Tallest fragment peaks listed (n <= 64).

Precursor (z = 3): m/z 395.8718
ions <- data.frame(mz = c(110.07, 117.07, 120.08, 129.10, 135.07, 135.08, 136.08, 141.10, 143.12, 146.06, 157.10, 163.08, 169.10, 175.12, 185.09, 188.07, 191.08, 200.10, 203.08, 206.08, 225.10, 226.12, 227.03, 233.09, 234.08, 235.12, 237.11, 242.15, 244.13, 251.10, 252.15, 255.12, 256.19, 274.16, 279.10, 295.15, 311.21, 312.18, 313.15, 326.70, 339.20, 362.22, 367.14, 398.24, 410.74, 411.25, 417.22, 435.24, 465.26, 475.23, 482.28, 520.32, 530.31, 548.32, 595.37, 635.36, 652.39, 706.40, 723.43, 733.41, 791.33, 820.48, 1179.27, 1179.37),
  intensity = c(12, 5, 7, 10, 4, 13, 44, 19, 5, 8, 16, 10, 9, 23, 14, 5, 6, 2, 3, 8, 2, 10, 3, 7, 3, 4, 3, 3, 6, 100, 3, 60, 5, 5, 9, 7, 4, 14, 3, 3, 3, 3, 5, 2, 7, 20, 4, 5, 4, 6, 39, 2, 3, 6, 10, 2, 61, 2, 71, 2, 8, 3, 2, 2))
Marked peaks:
175.12: y1
312.18: y2
411.25: y3
482.28: y4
595.37: y5
652.39: y6
326.70: y6(2+)
723.43: y7
362.22: y7(2+)
820.48: y8
410.74: y8(2+)
274.16: y8(3+)
279.10: b2
295.15: y2-17
465.26: y4-17
635.36: y6-17
706.40: y7-17
251.10: a2
141.10: PA-28 internal
157.10: SP-28 internal
169.10: PA internal
185.09: SP internal
226.12: PAG internal
242.15: AGL internal
313.15: SPAG internal
339.20: PAGL internal
110.07: Imm-H
136.08: Imm-Y
Proposed peptide: DYSPAGLAVHR
Reliability: confident
Modified residues: none
Molecular formula: C52H80N16O16
Precursor mass error: -0.2 ppm
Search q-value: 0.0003
Source protein: Headcase protein homolog (HECA, Q9UBI9)
Position in protein: 323-333
Species: Homo sapiens
Observed mass: 1184.594 Da
Residues whose order the peaks leave open: D1-Y2

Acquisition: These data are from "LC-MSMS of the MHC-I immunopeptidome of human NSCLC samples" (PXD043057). Sample: Homo sapiens. The sample: material: lung tumor tissue; clinical group: non-small cell lung carcinoma; extract: MHC class I immunoprecipitation (W6/32), eluted peptides. Proteolytic digestion was not part of the sample preparation. Instrument | orbitrap.